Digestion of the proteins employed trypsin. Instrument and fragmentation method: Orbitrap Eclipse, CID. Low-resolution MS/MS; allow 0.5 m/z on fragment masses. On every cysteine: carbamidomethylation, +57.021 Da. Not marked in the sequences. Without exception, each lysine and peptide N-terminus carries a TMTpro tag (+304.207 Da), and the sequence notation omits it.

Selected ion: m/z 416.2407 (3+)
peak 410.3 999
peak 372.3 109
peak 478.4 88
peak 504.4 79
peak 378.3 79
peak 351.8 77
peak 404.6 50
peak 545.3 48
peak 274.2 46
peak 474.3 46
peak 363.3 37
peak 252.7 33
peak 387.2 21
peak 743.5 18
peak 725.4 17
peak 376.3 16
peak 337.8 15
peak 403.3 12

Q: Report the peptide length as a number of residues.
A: Residue count: 9.

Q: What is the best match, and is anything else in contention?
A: AQPTAAEVR
How sure: firm, 99%

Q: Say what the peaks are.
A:
  274.2 y2
  403.3 y3
  474.3 y4
  545.3 y5
  743.5 y7
  372.3 y7(2+)
  376.3 b1
  504.4 b2
  252.7 b2(2+)
  351.8 b4(2+)
  387.2 b5(2+)
  363.3 y7-H2O(2+)
  378.3 b5-H2O(2+)
  478.4 b7-H2O(2+)
  410.3 precursor-H2O(3+)

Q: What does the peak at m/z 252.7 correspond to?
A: The signal at m/z 252.7 is annotated b2(2+): the first 2 residues (AQ), charge 2+.

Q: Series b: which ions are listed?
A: b1, b2, b4 and b5.